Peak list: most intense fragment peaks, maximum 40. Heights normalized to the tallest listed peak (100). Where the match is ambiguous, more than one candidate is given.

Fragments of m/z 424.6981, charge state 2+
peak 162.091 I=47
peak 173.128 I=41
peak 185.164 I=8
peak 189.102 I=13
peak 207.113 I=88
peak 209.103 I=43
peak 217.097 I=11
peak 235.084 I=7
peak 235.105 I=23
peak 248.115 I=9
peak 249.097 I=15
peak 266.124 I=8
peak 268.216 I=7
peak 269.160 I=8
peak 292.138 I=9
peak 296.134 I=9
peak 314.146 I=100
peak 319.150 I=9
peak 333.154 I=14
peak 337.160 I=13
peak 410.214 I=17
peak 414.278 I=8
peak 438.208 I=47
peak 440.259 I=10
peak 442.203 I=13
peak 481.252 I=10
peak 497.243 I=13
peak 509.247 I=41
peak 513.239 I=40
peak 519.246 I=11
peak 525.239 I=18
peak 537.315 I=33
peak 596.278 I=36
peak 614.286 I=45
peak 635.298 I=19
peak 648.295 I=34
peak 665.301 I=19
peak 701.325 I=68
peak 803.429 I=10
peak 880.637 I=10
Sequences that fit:
- FSTAQHAS (99%)
Formula: C36H53N11O13; Precursor error: -0.9 ppm; Share of listed intensity explained: 56%; Backbone bonds with an ion: 5 of 7; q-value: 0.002; Source protein: Heterogeneous nuclear ribonucleoprotein L (HNRNPL, P14866); Position in protein: 582-589; Protein's organism: Homo sapiens; Peptide ends: one end was not made by the enzyme; Stretches of unproven order: H6-S8
Labelled peaks:
207.11: a2
209.10: int(HA)
217.10: b2-18
235.11: b2
248.12: y5-18(2+)
266.12: int(QH)
296.13: y3-18
314.15: y3
337.16: int(AQH)
438.21: int(TAQH)
442.20: y4
513.24: y5
596.28: y6-18
614.29: y6
701.33: y7

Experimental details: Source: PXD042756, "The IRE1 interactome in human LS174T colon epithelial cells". Organism(s): Homo sapiens. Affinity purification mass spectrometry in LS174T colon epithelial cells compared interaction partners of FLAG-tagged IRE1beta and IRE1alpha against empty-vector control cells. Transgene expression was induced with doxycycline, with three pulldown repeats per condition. Recorded for this sample: strain: LS174T; material: colon epithelial cell line. The protease here was trypsin. Mass spectrometer used: Q Exactive. These are deconvoluted peaks, so an ion of higher charge, the precursor included, can appear at its 1+ m/z.